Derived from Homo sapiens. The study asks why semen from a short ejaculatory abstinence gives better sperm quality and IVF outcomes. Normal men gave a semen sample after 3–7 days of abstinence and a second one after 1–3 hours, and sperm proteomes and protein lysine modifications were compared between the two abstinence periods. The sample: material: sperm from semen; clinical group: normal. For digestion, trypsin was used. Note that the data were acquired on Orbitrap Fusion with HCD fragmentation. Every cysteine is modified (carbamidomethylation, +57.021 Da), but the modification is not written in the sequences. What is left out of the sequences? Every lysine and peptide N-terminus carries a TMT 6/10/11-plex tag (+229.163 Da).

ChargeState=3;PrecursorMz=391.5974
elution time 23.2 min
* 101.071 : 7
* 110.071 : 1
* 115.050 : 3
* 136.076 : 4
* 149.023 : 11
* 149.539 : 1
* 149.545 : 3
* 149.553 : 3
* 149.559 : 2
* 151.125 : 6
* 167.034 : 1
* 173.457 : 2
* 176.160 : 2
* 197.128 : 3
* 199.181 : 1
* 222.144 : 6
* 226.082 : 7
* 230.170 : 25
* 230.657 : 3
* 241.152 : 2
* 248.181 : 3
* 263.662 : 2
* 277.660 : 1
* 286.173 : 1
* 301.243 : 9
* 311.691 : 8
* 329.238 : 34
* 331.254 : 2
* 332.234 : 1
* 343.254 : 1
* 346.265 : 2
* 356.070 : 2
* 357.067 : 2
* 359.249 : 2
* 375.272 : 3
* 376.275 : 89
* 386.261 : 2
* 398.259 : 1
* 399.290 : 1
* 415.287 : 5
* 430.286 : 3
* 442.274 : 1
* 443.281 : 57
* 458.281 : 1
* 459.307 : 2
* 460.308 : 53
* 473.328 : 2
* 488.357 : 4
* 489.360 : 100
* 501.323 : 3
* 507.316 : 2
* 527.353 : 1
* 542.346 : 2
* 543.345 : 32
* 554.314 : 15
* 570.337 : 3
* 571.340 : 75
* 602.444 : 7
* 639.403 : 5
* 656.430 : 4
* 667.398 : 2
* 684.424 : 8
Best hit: QAAAIIK
Est. probability: 0.75
Not ruled out: other (confidence 0.25)
Precursor neutral mass: 1171.770 Da
Ion assignments: {"y2": 489.360, "y1": 376.275, "b4": 571.340, "a4": 543.345, "cleaved tag": 230.170, "b4-NH3": 554.314, "b5": 684.424, "y3": 602.444, "Imm-Q": 101.071, "a5": 656.430, "b5-NH3": 667.398, "y1-NH3": 359.249}